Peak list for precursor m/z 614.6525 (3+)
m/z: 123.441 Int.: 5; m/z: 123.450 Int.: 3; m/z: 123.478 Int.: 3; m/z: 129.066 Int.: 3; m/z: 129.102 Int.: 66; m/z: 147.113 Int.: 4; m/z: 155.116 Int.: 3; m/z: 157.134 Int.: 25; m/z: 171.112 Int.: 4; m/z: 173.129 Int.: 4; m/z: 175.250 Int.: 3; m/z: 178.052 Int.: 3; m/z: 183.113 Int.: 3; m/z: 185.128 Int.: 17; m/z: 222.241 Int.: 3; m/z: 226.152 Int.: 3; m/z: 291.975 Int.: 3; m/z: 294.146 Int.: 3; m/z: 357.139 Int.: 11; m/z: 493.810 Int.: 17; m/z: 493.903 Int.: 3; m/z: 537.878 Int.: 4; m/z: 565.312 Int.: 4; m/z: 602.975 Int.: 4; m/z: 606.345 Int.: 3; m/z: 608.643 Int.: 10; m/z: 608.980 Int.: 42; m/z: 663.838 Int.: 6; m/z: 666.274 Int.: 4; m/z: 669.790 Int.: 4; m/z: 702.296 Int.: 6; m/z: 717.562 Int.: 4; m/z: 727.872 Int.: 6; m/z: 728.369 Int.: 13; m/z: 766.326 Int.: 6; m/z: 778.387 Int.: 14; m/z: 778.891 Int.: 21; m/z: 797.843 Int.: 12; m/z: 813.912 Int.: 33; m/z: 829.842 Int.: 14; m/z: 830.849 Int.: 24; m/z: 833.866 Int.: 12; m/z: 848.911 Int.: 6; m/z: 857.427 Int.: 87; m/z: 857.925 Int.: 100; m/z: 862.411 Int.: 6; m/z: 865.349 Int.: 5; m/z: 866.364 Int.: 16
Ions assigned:
- 565.312: y5
- 663.838: y11++
- 727.872: y12++
- 778.387: y13++
- 813.912: y14++
- 857.427: y15++
- 848.911: y15-NH3++
- 608.643: prec-H2O+++
- 608.980: prec-NH3+++
- 778.891: y13++ M+1
- 857.925: y15++ M+1
Possible peptides:
  KSATQFTGRYHYLGGR (90%)
Molecular formula: C82H124N26O23 | Theoretical neutral mass: 1840.9333 Da | Error: +1.3 ppm | Intensity explained: 50% | Cleavages seen: 6 of 15 | Protein: NAD(P)H-hydrate epimerase (NAXE, Q8NCW5) | Protein's organism: Homo sapiens

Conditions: Organism of origin: Homo sapiens. Secretome and extracellular vesicle proteins from AML blast cultures were analysed by LC-MS/MS on a Q Exactive. Sample conditions: clinical group: acute myeloid leukemia; method: Q Exactive LC-MS/MS. Proteins were cut into peptides with trypsin. Fragmentation was carried out by HCD.